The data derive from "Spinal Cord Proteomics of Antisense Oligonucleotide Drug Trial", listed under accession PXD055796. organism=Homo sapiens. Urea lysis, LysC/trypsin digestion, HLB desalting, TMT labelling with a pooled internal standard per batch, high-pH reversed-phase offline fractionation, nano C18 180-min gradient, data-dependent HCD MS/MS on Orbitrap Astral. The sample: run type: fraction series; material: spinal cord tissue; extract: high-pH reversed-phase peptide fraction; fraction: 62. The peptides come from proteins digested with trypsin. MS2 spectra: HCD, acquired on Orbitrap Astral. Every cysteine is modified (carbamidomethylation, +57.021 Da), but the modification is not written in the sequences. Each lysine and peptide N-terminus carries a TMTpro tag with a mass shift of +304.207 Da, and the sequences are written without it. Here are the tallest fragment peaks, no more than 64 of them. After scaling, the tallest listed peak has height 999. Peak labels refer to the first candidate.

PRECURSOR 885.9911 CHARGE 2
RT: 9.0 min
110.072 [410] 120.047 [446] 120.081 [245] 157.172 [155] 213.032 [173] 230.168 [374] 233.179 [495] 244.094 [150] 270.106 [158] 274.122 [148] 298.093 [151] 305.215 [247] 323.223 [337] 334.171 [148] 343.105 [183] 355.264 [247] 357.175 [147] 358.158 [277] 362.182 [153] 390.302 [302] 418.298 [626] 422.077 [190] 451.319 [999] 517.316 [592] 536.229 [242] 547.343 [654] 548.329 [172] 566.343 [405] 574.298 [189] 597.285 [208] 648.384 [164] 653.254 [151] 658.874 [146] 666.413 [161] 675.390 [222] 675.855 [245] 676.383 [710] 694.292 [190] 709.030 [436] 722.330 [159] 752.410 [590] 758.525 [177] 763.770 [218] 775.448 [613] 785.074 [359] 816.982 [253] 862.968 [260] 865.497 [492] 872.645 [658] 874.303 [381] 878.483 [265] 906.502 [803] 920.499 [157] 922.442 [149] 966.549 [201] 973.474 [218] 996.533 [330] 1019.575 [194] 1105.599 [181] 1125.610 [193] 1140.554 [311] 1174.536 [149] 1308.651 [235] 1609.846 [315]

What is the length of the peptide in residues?
It contains 10 residues.

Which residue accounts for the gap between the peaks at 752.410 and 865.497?
The residue mass of leucine or isoleucine (L/I) is 113.084, which matches the gap of 113.087.

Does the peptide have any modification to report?
No.

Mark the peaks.
451.319 y1, 566.343 y2, 752.410 y4, 865.497 y5, 996.533 y6, 418.298 b1, 547.343 b2, 676.383 b3, 775.448 b4, 1019.575 b6, 390.302 a1, 648.384 a3, 358.158 EEV internal, 305.215 intact tag

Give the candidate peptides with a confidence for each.
IEEVMIGEDK
Certainty: 99%

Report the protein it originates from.
T-complex protein 1 subunit beta (CCT2, P78371), residues 349 to 358.

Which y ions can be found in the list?
y1, y2, y4, y5 and y6.